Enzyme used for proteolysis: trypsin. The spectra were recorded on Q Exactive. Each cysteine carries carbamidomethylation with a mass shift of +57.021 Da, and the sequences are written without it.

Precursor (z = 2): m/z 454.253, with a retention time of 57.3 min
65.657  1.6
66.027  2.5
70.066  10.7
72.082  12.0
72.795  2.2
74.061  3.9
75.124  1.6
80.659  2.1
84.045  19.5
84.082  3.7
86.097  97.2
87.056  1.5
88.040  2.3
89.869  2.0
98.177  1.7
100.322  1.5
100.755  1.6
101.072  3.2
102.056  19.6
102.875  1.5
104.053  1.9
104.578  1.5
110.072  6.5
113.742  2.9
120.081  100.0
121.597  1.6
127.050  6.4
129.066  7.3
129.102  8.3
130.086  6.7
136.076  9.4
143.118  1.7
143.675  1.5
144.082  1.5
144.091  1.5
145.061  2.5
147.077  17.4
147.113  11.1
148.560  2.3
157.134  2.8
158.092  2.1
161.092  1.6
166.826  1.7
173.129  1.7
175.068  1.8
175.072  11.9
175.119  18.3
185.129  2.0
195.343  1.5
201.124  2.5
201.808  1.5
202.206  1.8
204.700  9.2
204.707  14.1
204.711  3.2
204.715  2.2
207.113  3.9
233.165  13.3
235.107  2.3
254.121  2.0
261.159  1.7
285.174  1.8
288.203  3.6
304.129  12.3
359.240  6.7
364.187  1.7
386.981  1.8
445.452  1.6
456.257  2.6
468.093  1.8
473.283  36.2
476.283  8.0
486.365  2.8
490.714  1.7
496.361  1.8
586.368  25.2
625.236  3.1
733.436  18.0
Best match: SSFINAIR
Chance of being right: 50%
Also possible: SSFINALR [50%]
The I/L forms fit the peaks equally well.
Fragment ions, taking the likeliest candidate: {"86.097": "immonium L/I", "87.056": "immonium N", "120.081": "immonium F", "147.077": "a2", "157.134": "int AI-CO", "158.092": "y1-NH3", "175.072": "b2", "175.119": "y1", "185.129": "int AI", "207.113": "int SF-CO", "233.165": "int FI-CO", "235.107": "int SF", "261.159": "int FI", "285.174": "y5-NH3²⁺", "288.203": "y2", "304.129": "b3-H2O", "359.240": "y3", "456.257": "y4-NH3", "473.283": "y4", "586.368": "y5", "733.436": "y6"}